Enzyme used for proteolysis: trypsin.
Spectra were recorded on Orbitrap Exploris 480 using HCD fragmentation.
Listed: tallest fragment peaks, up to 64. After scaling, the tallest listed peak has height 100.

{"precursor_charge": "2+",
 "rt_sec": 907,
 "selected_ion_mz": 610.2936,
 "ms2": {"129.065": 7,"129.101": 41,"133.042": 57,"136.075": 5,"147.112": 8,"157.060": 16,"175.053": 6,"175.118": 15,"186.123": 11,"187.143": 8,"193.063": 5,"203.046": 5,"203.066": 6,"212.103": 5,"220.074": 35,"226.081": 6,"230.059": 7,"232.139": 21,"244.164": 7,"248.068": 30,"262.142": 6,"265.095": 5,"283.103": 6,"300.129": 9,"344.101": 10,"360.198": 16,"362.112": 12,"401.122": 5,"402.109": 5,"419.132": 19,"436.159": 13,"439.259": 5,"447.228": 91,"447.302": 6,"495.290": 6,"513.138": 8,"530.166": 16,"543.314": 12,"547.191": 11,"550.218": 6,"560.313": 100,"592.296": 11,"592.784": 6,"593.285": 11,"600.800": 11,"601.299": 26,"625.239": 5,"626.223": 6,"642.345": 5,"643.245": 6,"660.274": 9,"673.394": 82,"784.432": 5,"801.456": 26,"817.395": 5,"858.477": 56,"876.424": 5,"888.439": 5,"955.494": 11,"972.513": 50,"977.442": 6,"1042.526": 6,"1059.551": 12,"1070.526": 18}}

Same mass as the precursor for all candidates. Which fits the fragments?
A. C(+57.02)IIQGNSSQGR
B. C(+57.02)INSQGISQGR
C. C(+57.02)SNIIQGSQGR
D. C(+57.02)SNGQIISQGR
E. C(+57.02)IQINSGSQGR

D, namely C(+57.02)SNGQIISQGR.

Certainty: 99%
What each peak is: 560.313 -> y5; 447.228 -> y4; 673.394 -> y6; 133.042 -> a1; 858.477 -> y8; 972.513 -> y9; 220.074 -> a2; 248.068 -> b2; 801.456 -> y7; 232.139 -> y2; 419.132 -> b4; 530.166 -> b5-NH3; 360.198 -> y3; 175.118 -> y1; 362.112 -> b3; 1059.551 -> y10; 955.494 -> y9-NH3; 547.191 -> b5; 344.101 -> b3-H2O; 660.274 -> b6; 300.129 -> internal NGQ; 230.059 -> b2-H2O; 643.245 -> b6-NH3; 1042.526 -> y10-NH3; 401.122 -> b4-H2O; 784.432 -> y7-NH3; 402.109 -> b4-NH3